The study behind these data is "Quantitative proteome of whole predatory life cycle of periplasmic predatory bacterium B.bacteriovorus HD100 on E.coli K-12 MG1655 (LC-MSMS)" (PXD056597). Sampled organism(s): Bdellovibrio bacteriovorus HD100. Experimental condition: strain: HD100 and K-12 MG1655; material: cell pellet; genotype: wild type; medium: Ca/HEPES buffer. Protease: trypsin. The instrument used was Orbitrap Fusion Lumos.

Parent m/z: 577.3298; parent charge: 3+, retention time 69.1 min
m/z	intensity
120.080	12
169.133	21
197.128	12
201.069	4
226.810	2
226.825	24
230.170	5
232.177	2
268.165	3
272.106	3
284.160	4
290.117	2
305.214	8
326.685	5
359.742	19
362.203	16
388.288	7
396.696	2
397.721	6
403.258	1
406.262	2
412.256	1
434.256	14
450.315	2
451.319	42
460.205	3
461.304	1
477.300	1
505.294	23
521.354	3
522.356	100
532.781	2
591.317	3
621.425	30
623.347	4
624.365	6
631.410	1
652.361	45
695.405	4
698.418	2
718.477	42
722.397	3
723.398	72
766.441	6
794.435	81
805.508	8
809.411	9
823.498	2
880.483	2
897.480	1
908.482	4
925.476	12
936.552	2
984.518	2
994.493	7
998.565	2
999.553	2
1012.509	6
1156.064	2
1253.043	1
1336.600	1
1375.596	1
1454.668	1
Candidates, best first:
#1 [+304.2071]-EAFAAMSPVAK[+304.2071] | 99%
Modifications: a TMTpro tag on the N-terminus and a TMTpro tag on K11; Chemical formula: C66[13C]14H130N14[15N]4O21S; Monoisotopic mass: 1728.9730 Da; Share of listed intensity explained: 82%; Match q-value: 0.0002; Protein's organism: Bdellovibrio bacteriovorus
Peak assignments: 522.36 -> y2, 794.44 -> b5, 723.40 -> b4, 652.36 -> b3, 718.48 -> y4, 451.32 -> y1, 621.43 -> y3, 505.29 -> b2, 169.13 -> PV-CO internal, 359.74 -> y4++, 434.26 -> b1, 925.48 -> b6, 197.13 -> PV internal, 120.08 -> F immonium, 805.51 -> y5, 305.21 -> cleaved tag, 994.49 -> b7-H2O, 1012.51 -> b7, 766.44 -> a5, 624.37 -> a3, 284.16 -> SPV internal, 695.41 -> a4, 272.11 -> AMS-H2O internal, 268.17 -> PVA internal, 406.26 -> a1, 290.12 -> AMS internal, 984.52 -> a7, 936.55 -> y6, 477.30 -> a2, 403.26 -> y5++, 897.48 -> a6